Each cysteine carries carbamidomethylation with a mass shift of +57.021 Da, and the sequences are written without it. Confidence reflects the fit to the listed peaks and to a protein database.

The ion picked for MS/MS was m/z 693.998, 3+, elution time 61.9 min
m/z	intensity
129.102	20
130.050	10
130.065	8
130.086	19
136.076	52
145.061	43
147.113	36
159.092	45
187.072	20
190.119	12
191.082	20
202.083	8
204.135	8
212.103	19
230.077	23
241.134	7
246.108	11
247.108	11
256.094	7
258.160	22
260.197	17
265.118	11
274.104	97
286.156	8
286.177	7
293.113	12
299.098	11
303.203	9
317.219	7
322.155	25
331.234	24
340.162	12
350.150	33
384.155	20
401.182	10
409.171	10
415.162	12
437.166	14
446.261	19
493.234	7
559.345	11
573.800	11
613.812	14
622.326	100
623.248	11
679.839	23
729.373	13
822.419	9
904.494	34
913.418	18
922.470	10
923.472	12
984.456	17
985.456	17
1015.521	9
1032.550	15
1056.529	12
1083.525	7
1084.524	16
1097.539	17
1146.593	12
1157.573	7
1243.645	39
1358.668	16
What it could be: {"SGEYWVDPNQGCKLDAIK": "confident"}
PTMs: only the fixed ones
Matched intensity: 74%
Protein match: Collagen alpha-1(III) chain (COL3A1, P02461)
Location: 1274-1291
Protein's organism: Homo sapiens
Observed mass: 2078.972 Da
Stretches of unproven order: S1-G2, G11-K13
Peak annotations:
622.326 → y11²⁺
274.104 → b3
136.076 → imm Y
159.092 → imm W
145.061 → b2
1243.645 → y11
147.113 → y1
904.494 → y8
350.150 → internal YW
322.155 → internal YW-CO
331.234 → y3
679.839 → y12²⁺
258.160 → internal WV-CO
129.102 → y1-H2O
187.072 → internal GE
446.261 → y4
212.103 → internal PN
130.086 → y1-NH3
260.197 → y2
1358.668 → y12
1032.550 → y9
437.166 → b4
613.812 → y11-NH3²⁺
729.373 → y13²⁺
293.113 → internal EY
1146.593 → y10
340.162 → internal PNQ
573.800 → y10²⁺
246.108 → a3
623.248 → b5
265.118 → internal EY-CO
559.345 → y5
401.182 → internal WVD
409.171 → a4
1015.521 → y9-NH3
822.419 → y14²⁺
286.156 → internal WV
256.094 → b3-H2O

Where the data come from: The sample under study is from Homo sapiens. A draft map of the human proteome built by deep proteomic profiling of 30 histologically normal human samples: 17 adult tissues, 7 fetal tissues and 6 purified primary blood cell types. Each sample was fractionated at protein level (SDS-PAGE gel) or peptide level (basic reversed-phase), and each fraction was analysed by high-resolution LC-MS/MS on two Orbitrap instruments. Recorded for this sample: clinical group: histologically normal; time: fetal; material: heart; extract: basic reversed-phase peptide fractionation; method: basic reversed-phase fractionation, LTQ Orbitrap Elite; fraction: 18. For digestion, trypsin was used. Dissociation method: HCD.